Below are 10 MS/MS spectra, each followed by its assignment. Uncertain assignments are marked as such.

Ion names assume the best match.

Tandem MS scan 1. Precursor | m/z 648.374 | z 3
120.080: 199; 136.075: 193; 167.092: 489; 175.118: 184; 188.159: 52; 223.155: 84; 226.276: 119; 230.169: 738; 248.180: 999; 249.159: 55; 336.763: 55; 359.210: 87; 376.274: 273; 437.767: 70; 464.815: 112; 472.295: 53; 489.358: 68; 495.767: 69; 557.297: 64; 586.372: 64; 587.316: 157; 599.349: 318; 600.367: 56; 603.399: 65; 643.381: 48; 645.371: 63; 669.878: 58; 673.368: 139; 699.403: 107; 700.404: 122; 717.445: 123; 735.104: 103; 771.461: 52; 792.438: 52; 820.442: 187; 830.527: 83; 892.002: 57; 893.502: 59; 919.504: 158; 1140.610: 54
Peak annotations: 120.080 imm(F), 230.169 tag ion, 376.274 y1, 489.358 y2, 557.297 b7++, 586.372 y3-NH3, 603.399 y3, 645.371 a4, 673.368 b4, 700.404 y9++, 717.445 y4, 792.438 a5, 820.442 b5, 830.527 y5, 919.504 b6
Top hit: (tmt)-VTNEFVH(cam)INNLK(tmt)
Estimated confidence: strong
Alternative assignments: none
PTMs: a TMT 6/10/11-plex tag on the N-terminus, carbamidomethylation on H7 and a TMT 6/10/11-plex tag on K12
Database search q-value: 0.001
Measured neutral mass: 1942.100 Da
Order not shown by the fragments: V1-N3

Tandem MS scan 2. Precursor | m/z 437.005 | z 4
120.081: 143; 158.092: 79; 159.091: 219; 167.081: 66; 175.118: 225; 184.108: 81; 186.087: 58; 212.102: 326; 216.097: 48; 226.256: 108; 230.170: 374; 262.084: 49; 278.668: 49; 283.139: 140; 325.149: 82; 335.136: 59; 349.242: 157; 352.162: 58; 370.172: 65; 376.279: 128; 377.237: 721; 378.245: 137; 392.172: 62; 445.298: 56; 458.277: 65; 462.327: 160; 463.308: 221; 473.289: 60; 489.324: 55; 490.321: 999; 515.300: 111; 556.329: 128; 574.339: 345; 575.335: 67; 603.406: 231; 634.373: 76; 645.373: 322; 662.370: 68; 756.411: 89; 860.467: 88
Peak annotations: 120.081 imm(F), 158.092 int NA-CO, 184.108 int PN-CO, 186.087 int NA, 212.102 int PN, 216.097 int SQ, 230.170 tag ion, 278.668 y3-H2O++, 283.139 int PNA, 349.242 a1, 370.172 int PNAS, 376.279 y1, 377.237 b1, 445.298 y2-H2O, 462.327 a2, 463.308 y2, 490.321 b2, 556.329 y3-H2O, 574.339 y3, 603.406 b3, 645.373 y4, 756.411 y5-NH3, 860.467 y6
Top hit: (tmt)-FLIPNASQAE(-h2o)SK(tmt)
Estimated confidence: moderate
Alternative assignments: (tmt)-FLIPNASQAES(-h2o)K(tmt) - very weak
Measured neutral mass: 1743.991 Da

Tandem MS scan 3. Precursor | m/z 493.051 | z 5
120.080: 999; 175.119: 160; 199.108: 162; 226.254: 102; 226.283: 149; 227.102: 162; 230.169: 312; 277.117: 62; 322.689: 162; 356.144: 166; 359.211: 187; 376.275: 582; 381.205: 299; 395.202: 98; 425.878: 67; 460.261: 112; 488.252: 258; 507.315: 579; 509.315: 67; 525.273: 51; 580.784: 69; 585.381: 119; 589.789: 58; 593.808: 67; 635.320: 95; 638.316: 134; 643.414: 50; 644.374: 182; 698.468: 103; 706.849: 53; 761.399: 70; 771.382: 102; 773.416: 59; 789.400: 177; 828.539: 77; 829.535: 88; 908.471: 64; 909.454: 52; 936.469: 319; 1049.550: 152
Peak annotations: 120.080 imm(F), 199.108 int PE-CO, 227.102 int PE, 230.169 tag ion, 277.117 int EF, 322.689 y3++, 356.144 int PEE, 359.211 b1, 376.275 y1, 425.878 y8+++, 460.261 a2, 488.252 b2, 507.315 y2, 525.273 y6++, 580.784 y7-H2O++, 589.789 y7++, 593.808 b8++, 635.320 b3, 638.316 y8++, 644.374 y3, 706.849 b10++, 761.399 a5, 771.382 b11++, 773.416 y4, 789.400 b5, 908.471 a6, 936.469 b6, 1049.550 b7
Top hit: (tmt)-EEFT(-h2o)AFLHPEEFEHMK(tmt)
Estimated confidence: strong
Alternative assignments: none
PTMs: a TMT 6/10/11-plex tag on the N-terminus, dehydration on T4 and a TMT 6/10/11-plex tag on K16
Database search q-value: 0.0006
Measured neutral mass: 2460.219 Da
Order not shown by the fragments: T4-A5

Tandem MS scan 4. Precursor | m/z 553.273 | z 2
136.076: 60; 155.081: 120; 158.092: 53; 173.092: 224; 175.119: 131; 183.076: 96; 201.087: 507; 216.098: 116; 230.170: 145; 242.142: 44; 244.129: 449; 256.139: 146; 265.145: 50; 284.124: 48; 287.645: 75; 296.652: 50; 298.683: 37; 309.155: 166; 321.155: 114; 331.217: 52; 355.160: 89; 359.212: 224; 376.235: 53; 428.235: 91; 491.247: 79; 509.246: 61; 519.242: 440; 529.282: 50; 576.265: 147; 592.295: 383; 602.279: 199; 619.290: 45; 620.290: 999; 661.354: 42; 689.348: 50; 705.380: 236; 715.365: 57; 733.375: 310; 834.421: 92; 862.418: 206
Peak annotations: 155.081 y2-H2O, 173.092 y2, 183.076 int EA-H2O, 201.087 int EA, 230.170 tag ion, 244.129 y3, 284.124 int EAT(-h2o), 331.217 a1, 355.160 y4-H2O, 359.212 b1, 491.247 a2, 519.242 b2, 592.295 a3, 602.279 b3-H2O, 620.290 b3, 705.380 a4, 715.365 b4-H2O, 733.375 b4, 834.421 a5, 862.418 b5
Top hit: (tmt)-EC(cam)TIEAT(-h2o)A
Estimated confidence: strong
Alternative assignments: none
PTMs: a TMT 6/10/11-plex tag on the N-terminus, carbamidomethylation on C2 and dehydration on T7
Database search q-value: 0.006
Measured neutral mass: 1104.531 Da
Order not shown by the fragments: T7-A8

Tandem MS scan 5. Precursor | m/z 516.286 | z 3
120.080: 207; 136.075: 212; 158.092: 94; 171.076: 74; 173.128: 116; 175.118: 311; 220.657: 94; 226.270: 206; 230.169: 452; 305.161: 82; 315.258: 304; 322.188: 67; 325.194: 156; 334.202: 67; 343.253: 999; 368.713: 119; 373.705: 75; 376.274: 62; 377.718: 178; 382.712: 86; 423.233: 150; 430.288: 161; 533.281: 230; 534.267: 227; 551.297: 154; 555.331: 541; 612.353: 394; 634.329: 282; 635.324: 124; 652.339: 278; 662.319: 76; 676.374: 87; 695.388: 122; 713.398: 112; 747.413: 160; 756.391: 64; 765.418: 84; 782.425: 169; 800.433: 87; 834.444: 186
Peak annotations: 120.080 imm(F), 158.092 y1-NH3, 175.118 y1, 230.169 tag ion, 305.161 y2-NH3, 315.258 a1, 322.188 y2, 343.253 b1, 423.233 y3, 533.281 y4-H2O, 534.267 y4-NH3, 551.297 y4, 555.331 b3, 612.353 b4, 634.329 y5, 695.388 b5-H2O, 713.398 b5, 747.413 y6, 782.425 b6-H2O, 800.433 b6, 834.444 y7
Top hit: (tmt)-LPDGTSLT(-h2o)QTFR
Estimated confidence: moderate
Alternative assignments: (tmt)-LPDGTS(-h2o)LTQTFR - very weak
Measured neutral mass: 1545.836 Da

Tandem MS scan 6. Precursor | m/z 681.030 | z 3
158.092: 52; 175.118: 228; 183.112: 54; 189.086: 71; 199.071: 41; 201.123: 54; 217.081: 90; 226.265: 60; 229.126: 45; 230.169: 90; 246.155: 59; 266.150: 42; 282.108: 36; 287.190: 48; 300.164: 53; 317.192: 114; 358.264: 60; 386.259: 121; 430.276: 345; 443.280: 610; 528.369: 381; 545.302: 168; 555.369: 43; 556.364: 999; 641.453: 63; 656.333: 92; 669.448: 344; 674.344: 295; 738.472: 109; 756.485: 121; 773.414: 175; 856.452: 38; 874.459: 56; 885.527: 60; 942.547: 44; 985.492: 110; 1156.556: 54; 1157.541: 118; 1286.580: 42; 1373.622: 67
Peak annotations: 158.092 y1-NH3, 175.118 y1, 183.112 int IS-H2O, 189.086 int SE-CO, 199.071 int SE-H2O, 201.123 int IS, 217.081 int SE, 229.126 y2-NH3, 230.169 tag ion, 246.155 y2, 287.190 b1, 300.164 y3-NH3, 317.192 y3, 358.264 a2, 386.259 b2, 430.276 y4, 443.280 b3, 528.369 a4, 545.302 y5, 556.364 b4, 641.453 a5, 656.333 y6-H2O, 669.448 b5, 674.344 y6, 738.472 b6-H2O, 756.485 b6, 773.414 y7, 856.452 y8-H2O, 874.459 y8, 885.527 b7, 942.547 b8, 985.492 y9, 1156.556 y11
Top hit: (tmt)-GVGIISEGNE(-h2o)TVEDIAAR
Estimated confidence: moderate
Alternative assignments: (tmt)-GVGIISEGNET(-h2o)VEDIAAR - very weak
Measured neutral mass: 2040.068 Da

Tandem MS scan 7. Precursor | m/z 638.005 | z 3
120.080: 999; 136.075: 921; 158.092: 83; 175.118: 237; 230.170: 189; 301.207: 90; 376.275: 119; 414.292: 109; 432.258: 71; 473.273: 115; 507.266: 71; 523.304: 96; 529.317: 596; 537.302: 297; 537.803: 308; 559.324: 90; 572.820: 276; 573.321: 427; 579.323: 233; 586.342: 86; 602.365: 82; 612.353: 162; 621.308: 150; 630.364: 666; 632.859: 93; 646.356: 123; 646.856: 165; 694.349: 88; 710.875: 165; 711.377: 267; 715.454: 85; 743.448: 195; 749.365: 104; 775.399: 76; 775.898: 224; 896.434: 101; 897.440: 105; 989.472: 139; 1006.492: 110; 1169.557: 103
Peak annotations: 120.080 imm(F), 136.075 imm(Y), 158.092 y1-NH3, 175.118 y1, 230.170 tag ion, 301.207 b1, 414.292 b2, 432.258 y4, 529.317 b3, 579.323 y5, 602.365 a4, 612.353 b4-H2O, 630.364 b4, 694.349 y6, 715.454 a5, 743.448 b5, 989.472 y9-NH3, 1006.492 y9, 1169.557 y10
Top hit: (tmt)-AIDTIYQT(-h2o)TDFSGIR
Estimated confidence: weak
Alternative assignments: (tmt)-AIDTIYQTT(-h2o)DFSGIR - weak
Measured neutral mass: 1910.993 Da

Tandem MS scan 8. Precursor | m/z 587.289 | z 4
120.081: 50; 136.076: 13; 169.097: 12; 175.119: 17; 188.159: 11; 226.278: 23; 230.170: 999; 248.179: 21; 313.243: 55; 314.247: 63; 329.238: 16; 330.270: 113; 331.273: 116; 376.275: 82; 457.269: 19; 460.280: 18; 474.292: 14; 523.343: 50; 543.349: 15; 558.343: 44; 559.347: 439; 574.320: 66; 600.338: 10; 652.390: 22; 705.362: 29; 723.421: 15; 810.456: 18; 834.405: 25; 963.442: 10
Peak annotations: 120.081 imm(F), 230.170 tag ion, 329.238 b1, 376.275 y1, 460.280 b2, 523.343 y2, 574.320 b3, 652.390 y3, 705.362 b4, 723.421 y4, 810.456 y5, 834.405 b5, 963.442 b6
Top hit: (tmt)-VMNMEESNN(deam)GSLSAEFK(tmt)
Estimated confidence: moderate
Alternative assignments: (tmt)-VMNMEESN(deam)NGSLSAEFK(tmt) - very weak
Measured neutral mass: 2345.127 Da

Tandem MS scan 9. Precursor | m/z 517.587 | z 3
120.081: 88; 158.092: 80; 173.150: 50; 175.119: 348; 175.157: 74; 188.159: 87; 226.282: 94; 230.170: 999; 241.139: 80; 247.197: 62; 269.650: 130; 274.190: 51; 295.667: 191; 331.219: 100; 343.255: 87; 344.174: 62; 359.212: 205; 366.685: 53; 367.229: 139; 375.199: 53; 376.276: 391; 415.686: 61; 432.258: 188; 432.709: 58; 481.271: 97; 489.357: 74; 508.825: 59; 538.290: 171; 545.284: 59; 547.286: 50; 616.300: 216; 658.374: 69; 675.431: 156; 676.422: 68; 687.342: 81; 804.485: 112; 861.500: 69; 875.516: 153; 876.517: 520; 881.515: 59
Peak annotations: 158.092 y1-NH3, 175.119 y1, 230.170 tag ion, 241.139 b2++, 269.650 b3++, 274.190 y2, 344.174 y7++, 366.685 b5-NH3++, 367.229 b1, 375.199 b5++, 432.258 y4, 432.709 b6++, 481.271 b2, 538.290 b3, 547.286 y5, 616.300 y6, 687.342 y7
Top hit: (tmt)-HNGPNDAS(-h2o)DGTVR
Estimated confidence: strong
Alternative assignments: none
PTMs: a TMT 6/10/11-plex tag on the N-terminus and dehydration on S8
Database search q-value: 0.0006
Measured neutral mass: 1549.739 Da
Order not shown by the fragments: P4-N5, G10-T11

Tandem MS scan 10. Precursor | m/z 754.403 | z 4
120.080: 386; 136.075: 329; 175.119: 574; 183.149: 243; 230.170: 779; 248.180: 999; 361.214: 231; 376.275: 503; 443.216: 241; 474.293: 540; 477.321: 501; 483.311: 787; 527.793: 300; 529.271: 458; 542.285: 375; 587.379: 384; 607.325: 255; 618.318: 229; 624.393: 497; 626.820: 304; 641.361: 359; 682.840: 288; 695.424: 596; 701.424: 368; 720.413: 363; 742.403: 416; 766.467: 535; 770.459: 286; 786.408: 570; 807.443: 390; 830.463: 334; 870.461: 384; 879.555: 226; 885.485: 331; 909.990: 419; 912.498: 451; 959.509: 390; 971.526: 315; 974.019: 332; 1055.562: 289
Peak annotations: 175.119 y1, 230.170 tag ion, 483.311 b3, 529.271 y5, 786.408 y8, 885.485 y9, 912.498 b8
Top hit: (tmt)-GPVPSTSGISSEMLASGPIEVGSLPAGER via the M+3 peak
Estimated confidence: weak
Alternative assignments: none
Measured neutral mass: 3013.583 Da (M+3 peak)

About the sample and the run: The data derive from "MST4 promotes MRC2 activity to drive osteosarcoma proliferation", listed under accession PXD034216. Species of origin: Homo sapiens. The peptides come from proteins digested with trypsin. MS instrument: Orbitrap Fusion | fragmentation: HCD.